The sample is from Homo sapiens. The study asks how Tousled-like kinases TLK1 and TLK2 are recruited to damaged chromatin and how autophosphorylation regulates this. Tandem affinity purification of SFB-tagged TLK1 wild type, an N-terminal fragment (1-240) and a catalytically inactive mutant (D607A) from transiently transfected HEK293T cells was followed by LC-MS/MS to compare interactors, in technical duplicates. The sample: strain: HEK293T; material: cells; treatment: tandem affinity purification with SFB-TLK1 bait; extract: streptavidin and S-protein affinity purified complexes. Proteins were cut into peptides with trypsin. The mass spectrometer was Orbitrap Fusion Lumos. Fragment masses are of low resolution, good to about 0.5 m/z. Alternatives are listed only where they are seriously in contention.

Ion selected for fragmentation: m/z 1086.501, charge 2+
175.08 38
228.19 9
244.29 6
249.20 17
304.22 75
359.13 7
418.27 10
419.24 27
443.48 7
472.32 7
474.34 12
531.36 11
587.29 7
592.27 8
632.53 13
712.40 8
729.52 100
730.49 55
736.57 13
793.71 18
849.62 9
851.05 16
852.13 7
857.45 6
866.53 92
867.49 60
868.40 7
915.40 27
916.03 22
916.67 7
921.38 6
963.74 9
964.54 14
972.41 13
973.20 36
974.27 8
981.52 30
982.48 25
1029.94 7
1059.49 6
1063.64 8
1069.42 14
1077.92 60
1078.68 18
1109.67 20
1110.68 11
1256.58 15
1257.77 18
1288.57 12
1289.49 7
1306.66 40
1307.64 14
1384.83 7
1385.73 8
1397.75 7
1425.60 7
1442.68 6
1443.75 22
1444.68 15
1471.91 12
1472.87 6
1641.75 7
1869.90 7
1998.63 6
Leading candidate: INN[Deamidated]EDNSQFKDHPTLNER (toss-up, 60%); or IN[Deamidated]NEDNSQFKDHPTLNER (long shot, 30%)
The site of the modification is ambiguous.
Protein's organism: Homo sapiens
What each peak is (best match): y1 (175.08), y2 (304.22), y3 (418.27), y4 (531.36), y5 (632.53), y6 (729.52), y7 (866.53), y8 (981.52), y9 (1109.67), y10 (1256.58), y11 (1384.83), y12 (1471.91), y12++ (736.57), y13++ (793.71), y14++ (851.05), y15++ (915.40), y16++ (973.20), y17++ (1029.94), b2 (228.19), b4 (472.32), b5 (587.29), b8 (916.67), b9 (1063.64), b11 (1306.66), b12 (1443.75), b14 (1641.75), y6-NH3 (712.40), y7-NH3 (849.62), y8-NH3 (964.54), b11-H2O (1288.57), b12-H2O (1425.60), p-H2O++ (1077.92), y6 isotope (730.49), y7 isotope (867.49), y9 isotope (1110.68), b11 isotope (1307.64), b12 isotope (1444.68), y12 isotope (1472.87)